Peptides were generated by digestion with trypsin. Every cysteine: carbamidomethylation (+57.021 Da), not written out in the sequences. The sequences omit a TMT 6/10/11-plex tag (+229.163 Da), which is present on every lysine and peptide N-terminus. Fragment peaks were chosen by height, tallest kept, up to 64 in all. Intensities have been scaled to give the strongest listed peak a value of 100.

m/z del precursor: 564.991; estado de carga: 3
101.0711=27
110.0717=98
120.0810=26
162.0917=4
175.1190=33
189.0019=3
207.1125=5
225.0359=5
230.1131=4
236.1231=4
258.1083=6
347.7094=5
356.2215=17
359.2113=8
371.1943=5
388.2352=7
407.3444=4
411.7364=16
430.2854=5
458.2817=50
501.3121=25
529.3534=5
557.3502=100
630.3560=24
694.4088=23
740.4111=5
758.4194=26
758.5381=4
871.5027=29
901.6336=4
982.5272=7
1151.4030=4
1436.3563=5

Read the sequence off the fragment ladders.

The neutral mass of the precursor (m/z 564.991, 3+) is 1691.951 Da.

We read the y series from the C-terminus, starting from water plus a proton (19.018):
y1 175.1190: +156.1012 = R
y(n) 388.2352: +213.1162 = a mass that would fit G + R, or N + V
y(n) 501.3121: +113.0769 = L/I
y(n) 630.3560: +129.0439 = E
y(n) 758.4194: +128.0634 = Q
y(n) 871.5027: +113.0833 = L/I
From the last y ion to the whole peptide (MH+): 821.46 = a gap of unknown composition

From a start of one proton (1.007), the b ions read from the N-terminal end:
b1 359.2113: +358.2040 = E with the terminal +229.16
b2 458.2817: +99.0704 = V
b3 557.3502: +99.0685 = V
b4 694.4088: +137.0586 = H

The complement of y 871.5027 lies 128.05 from b 694.4088: Q

Sequence with mass gaps: EVVHQLQEL{213.1162}R. L = Leu or Ile.

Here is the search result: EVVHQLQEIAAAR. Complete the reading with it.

Gap 213.1162 -> AAA (213.111)
Total: 1691.952 Da calculated, 1691.951 Da from the precursor.

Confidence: near certain, 99%
Ion assignments: imm(Q) (101.0711) | imm(H) (110.0717) | y1 (175.1190) | internal QE-CO (230.1131) | internal QE (258.1083) | b4^2 (347.7094) | b1 (359.2113) | y7-NH3^2 (371.1943) | y4 (388.2352) | b5^2 (411.7364) | a2 (430.2854) | b2 (458.2817) | y5 (501.3121) | a3 (529.3534) | b3 (557.3502) | y6 (630.3560) | b4 (694.4088) | y7-H2O (740.4111) | y7 (758.4194) | y8 (871.5027) | y9-NH3 (982.5272)